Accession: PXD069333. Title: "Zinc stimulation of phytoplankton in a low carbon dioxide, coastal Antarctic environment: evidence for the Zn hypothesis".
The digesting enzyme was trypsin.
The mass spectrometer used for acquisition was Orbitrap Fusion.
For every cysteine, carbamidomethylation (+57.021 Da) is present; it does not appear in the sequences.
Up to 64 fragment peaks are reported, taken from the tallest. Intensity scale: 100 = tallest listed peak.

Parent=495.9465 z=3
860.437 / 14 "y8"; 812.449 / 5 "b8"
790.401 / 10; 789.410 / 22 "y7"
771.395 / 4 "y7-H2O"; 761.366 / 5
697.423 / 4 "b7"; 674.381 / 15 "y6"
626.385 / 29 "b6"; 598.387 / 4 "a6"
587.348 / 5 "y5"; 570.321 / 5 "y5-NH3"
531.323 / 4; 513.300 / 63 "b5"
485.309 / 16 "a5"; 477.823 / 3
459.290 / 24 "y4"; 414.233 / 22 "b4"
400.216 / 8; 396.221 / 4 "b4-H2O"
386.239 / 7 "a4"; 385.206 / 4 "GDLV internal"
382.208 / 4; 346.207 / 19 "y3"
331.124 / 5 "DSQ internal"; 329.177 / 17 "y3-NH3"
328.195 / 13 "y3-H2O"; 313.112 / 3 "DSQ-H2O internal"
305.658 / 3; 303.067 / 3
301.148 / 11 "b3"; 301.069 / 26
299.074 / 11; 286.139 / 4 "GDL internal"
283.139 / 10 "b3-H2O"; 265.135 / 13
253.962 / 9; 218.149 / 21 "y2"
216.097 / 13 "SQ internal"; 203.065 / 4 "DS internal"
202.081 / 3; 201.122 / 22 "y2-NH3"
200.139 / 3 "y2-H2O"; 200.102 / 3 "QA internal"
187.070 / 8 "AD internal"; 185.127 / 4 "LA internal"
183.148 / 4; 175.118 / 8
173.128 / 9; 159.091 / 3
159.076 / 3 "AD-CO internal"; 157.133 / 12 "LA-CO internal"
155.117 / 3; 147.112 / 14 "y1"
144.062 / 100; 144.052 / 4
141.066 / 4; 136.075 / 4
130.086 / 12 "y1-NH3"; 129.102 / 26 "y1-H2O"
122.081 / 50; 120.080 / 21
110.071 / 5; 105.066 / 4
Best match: KGDLVLADSQLQAK - 0.99
Elemental formula: C64H112N18O22
Calculated monoisotopic mass: 1484.8199 Da
Mass error: -1.5 ppm
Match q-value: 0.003
Precursor neutral mass: 1484.818 Da
Cleavage: one end was not made by the enzyme
Order not shown by the fragments: K1-D3